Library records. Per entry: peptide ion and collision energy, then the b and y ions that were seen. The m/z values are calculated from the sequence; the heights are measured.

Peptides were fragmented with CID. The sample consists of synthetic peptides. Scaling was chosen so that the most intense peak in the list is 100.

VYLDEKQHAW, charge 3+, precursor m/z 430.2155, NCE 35
(205.097,12) "y_1"
(207.100,1) "y_3(2+)"
(263.139,19) "b_2"
(271.130,1) "y_4(2+)"
(276.134,4) "y_2"
(335.177,2) "y_5(2+)"
(374.697,1) "b_6(2+)"
(376.223,3) "b_3"
(399.698,38) "y_6(2+)"
(413.193,12) "y_3"
(438.727,1) "b_7(2+)"
(457.212,7) "y_7(2+)"
(491.250,15) "b_4"
(507.256,5) "b_8(2+)"
(513.754,100) "y_8(2+)"
(541.252,3) "y_4"
(542.775,11) "b_9(2+)"
(595.285,53) "y_9(2+)"
(620.293,1) "b_5"
(669.347,1) "y_5"
(748.388,1) "b_6"
(798.389,1) "y_6"
(876.446,1) "b_7"
(913.416,1) "y_7"
(1013.505,1) "b_8"
(1084.542,1) "b_9"

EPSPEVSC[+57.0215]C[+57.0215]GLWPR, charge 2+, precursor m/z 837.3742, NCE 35
(272.172,25) "y_2"
(314.135,6) "b_3"
(411.187,1) "b_4"
(458.251,41) "y_3"
(474.713,1) "y_7(2+)"
(518.229,1) "y_8(2+)"
(540.230,1) "b_5"
(567.763,1) "y_9(2+)"
(571.335,3) "y_4"
(628.357,10) "y_5"
(632.284,1) "y_10(2+)"
(639.298,3) "b_6"
(680.810,45) "y_11(2+)"
(724.326,18) "y_12(2+)"
(726.330,1) "b_7"
(772.853,3) "y_13(2+)"
(788.387,13) "y_6"
(886.361,1) "b_8"
(948.418,23) "y_7"
(1035.450,100) "y_8"
(1046.392,1) "b_9"
(1103.413,1) "b_10"
(1134.518,22) "y_9"
(1216.497,3) "b_11"
(1263.561,2) "y_10"
(1360.614,5) "y_11"
(1402.577,5) "b_12"
(1447.646,1) "y_12"
(1544.698,1) "y_13"

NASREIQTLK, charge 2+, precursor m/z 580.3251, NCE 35
(186.087,4) "b_2"
(260.197,19) "y_2"
(273.119,1) "b_3"
(279.635,1) "b_5(2+)"
(301.697,1) "y_5(2+)"
(336.177,2) "b_6(2+)"
(361.245,22) "y_3"
(366.219,1) "y_6(2+)"
(400.206,9) "b_7(2+)"
(429.220,9) "b_4"
(444.269,11) "y_7(2+)"
(450.730,22) "b_8(2+)"
(487.785,14) "y_8(2+)"
(489.303,20) "y_4"
(507.272,6) "b_9(2+)"
(523.304,14) "y_9(2+)"
(558.263,47) "b_5"
(602.387,15) "y_5"
(671.347,38) "b_6"
(731.430,10) "y_6"
(799.406,64) "b_7"
(887.531,3) "y_7"
(900.453,73) "b_8"
(974.563,8) "y_8"
(1013.537,100) "b_9"
(1045.600,1) "y_9"

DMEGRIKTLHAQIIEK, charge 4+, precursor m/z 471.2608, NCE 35
(147.113,13) "y_1"
(195.123,1) "y_3(2+)"
(247.075,17) "b_2"
(276.155,7) "y_2"
(277.478,3) "b_7(3+)"
(280.164,1) "y_7(3+)"
(295.124,2) "b_5(2+)"
(311.160,2) "b_8(3+)"
(315.695,4) "y_5(2+)"
(317.859,2) "y_8(3+)"
(348.855,4) "b_9(3+)"
(351.213,19) "y_6(2+)"
(351.541,19) "y_9(3+)"
(351.666,19) "b_6(2+)"
(376.117,5) "b_3"
(389.239,18) "y_3"
(394.240,1) "y_10(3+)"
(394.541,16) "b_10(3+)"
(415.713,8) "b_7(2+)"
(418.220,16) "b_11(3+)"
(419.743,19) "y_7(2+)"
(431.934,9) "y_11(3+)"
(460.907,33) "b_12(3+)"
(476.285,5) "y_8(2+)"
(502.324,36) "y_4"
(526.809,41) "y_9(2+)"
(536.296,23) "b_14(3+)"
(579.310,25) "b_15(3+)"
(589.670,35) "y_15(3+)"
(591.308,100) "b_10(2+)"
(626.827,11) "b_11(2+)"
(630.382,15) "y_5"
(647.398,5) "y_11(2+)"
(690.856,17) "b_12(2+)"
(701.419,19) "y_6"
(702.324,11) "b_6"
(725.449,5) "y_12(2+)"
(747.398,45) "b_13(2+)"
(803.940,17) "b_14(2+)"
(818.481,1) "y_14(2+)"
(830.419,2) "b_7"
(838.478,4) "y_7"
(868.462,1) "b_15(2+)"
(884.001,1) "y_15(2+)"
(931.467,1) "b_8"
(951.562,1) "y_8"
(1044.551,1) "b_9"
(1052.610,1) "y_9"